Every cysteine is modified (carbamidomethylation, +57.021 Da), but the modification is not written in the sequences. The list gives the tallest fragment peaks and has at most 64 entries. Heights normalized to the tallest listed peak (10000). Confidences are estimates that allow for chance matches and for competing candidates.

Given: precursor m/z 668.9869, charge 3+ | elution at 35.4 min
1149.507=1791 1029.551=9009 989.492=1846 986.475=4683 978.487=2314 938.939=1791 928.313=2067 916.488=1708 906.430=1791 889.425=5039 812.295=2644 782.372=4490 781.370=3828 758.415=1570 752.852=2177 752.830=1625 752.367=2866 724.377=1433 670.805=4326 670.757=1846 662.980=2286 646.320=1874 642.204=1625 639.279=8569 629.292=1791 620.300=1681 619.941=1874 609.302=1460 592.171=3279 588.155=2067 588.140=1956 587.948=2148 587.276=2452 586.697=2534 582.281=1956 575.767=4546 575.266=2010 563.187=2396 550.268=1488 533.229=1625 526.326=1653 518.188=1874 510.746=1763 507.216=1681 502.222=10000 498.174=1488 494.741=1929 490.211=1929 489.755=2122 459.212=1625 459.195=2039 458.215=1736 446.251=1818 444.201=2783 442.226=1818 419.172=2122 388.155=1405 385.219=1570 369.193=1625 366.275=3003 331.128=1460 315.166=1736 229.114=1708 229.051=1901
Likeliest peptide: LDSQGGNALYAYIHPDDR
ID confidence: very likely, 90%
Modifications: none
Elemental formula: C87H129N25O30
Precursor mass error: +2.6 ppm
Explained intensity: 28%
Source protein: histidine kinase (CCNA_03675, A0A0H3CCT3)
Observed mass: 2003.939 Da
Peptide ends: one end was not made by the enzyme
Fragment assignments: y4 at 502.222; y5 at 639.279; y8 at 986.475; y14++ at 781.370; y6 at 752.367; b4 at 444.201; precursor-H2O+++ at 662.980; y13++ at 752.852; y9++ at 575.266; y9 at 1149.507; y7++ at 458.215; b2 at 229.114

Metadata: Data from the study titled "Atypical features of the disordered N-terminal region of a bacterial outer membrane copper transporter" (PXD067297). Source species: Caulobacter vibrioides NA1000. Recorded for this sample: strain: NA1000; medium: PYE. Digestion protease: trypsin. Measurements were performed with timsTOF Pro as the instrument.